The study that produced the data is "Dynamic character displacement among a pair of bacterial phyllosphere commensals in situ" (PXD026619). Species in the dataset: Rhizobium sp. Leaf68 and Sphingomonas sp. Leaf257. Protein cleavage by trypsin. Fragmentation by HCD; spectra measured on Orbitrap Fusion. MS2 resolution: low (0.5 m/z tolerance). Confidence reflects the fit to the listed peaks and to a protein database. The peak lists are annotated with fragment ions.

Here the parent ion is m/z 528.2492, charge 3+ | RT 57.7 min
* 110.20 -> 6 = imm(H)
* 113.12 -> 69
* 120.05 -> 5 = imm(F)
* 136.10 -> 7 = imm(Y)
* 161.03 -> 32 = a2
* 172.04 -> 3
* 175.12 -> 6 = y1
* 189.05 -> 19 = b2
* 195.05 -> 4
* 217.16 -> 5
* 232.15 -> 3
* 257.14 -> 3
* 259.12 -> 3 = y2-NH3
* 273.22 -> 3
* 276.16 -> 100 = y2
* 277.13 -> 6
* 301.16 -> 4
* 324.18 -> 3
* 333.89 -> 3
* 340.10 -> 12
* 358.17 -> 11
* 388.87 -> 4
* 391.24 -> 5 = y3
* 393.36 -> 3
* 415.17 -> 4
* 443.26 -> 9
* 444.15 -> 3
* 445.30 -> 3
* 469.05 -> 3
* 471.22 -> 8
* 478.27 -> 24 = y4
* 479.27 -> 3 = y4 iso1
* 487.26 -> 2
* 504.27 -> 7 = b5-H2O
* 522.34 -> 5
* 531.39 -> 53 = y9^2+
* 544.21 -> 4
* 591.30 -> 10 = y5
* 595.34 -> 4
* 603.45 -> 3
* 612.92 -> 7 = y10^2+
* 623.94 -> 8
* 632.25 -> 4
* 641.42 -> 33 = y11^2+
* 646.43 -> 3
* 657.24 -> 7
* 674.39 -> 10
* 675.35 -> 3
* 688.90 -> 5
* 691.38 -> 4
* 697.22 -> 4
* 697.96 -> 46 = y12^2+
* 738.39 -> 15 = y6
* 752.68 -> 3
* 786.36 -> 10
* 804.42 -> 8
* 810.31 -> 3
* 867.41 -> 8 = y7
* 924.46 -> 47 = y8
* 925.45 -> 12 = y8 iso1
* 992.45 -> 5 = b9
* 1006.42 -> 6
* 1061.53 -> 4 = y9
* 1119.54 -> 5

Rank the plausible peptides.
{"GMIGYHGEFLSDTR": 0.99}

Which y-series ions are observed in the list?
y1, y2, y3, y4, y5, y6, y7, y8, y9, y10, y11 and y12.